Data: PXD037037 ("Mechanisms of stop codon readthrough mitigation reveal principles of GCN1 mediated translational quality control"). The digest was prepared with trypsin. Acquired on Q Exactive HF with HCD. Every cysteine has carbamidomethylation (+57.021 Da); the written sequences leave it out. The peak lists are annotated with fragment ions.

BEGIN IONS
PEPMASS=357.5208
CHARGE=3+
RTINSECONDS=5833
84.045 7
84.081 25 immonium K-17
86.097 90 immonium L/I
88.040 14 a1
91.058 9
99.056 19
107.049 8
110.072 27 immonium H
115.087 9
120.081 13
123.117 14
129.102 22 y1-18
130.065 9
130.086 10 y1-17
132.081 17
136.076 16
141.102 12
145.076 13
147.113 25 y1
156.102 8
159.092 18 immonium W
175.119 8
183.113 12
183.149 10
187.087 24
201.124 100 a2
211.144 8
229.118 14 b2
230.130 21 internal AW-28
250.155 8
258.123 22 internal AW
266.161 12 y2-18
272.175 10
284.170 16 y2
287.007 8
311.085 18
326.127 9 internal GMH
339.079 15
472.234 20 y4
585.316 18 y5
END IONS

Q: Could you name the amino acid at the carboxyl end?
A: K, that is, lysine.

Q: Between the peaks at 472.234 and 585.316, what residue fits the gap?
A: A gap of 113.082 fits leucine or isoleucine (L/I), residue mass 113.084.

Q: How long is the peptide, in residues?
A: 9 residues in total.

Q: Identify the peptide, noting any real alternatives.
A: DLAWIGMHK
Confidence: 0.99